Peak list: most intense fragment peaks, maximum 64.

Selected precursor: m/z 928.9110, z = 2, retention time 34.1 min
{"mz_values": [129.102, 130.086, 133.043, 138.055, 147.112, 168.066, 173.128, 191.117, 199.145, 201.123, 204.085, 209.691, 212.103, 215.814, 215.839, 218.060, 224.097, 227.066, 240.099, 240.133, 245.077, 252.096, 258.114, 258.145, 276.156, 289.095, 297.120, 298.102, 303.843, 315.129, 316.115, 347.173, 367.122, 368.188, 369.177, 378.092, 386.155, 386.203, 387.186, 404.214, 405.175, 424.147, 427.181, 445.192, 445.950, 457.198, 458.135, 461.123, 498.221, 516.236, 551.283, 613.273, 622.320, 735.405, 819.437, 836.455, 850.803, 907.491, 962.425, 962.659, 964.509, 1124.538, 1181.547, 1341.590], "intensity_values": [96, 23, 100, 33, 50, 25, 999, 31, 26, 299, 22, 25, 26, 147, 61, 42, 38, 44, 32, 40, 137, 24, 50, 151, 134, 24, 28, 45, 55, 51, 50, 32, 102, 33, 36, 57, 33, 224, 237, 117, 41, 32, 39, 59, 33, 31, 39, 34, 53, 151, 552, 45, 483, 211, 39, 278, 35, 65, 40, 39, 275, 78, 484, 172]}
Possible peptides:
#1 SIEDAC[+57.0215]GC[+57.0215]GATLAFQEK, probability 0.99
Precursor error: -0.3 ppm | Share of listed intensity explained: 82% | Bonds covered: 14 of 16 | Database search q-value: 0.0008 | From protein: Matrilin-3 (Matn3, O35701) | Position in protein: 436-452 | Neutral mass: 1855.807 Da | Specificity: one end was not made by the enzyme | Residues whose order the peaks leave open: S1-I2, E3-D4
Peak labels: [(173.128, "a(2)"), (551.283, "y(4)"), (1181.547, "y(11)"), (622.320, "y(5)"), (201.123, "b(2)"), (836.455, "y(7)"), (964.509, "y(9)"), (387.186, "y(3)-NH3"), (386.203, "y(3)-H2O"), (735.405, "y(6)"), (1341.590, "y(12)"), (516.236, "b(5)"), (258.145, "y(2)-H2O"), (245.077, "int ED"), (276.156, "y(2)"), (404.214, "y(3)"), (133.043, "C(cam) immonium"), (129.102, "y(1)-H2O"), (1124.538, "y(10)"), (907.491, "y(8)"), (445.192, "b(4)"), (378.092, "int C[+57.0215]GC[+57.0215]"), (498.221, "b(5)-H2O"), (147.112, "y(1)"), (316.115, "int EDA"), (298.102, "int EDA-H2O"), (227.066, "int ED-H2O"), (218.060, "int C[+57.0215]G"), (405.175, "int FQE"), (427.181, "b(4)-H2O"), (347.173, "int AFQ"), (289.095, "int AC[+57.0215]G"), (130.086, "y(1)-NH3")]

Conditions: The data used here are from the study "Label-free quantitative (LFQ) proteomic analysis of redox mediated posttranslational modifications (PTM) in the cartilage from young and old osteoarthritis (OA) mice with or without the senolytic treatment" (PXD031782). organism=Mus musculus. Digested with trypsin. Data were collected on Q Exactive HF.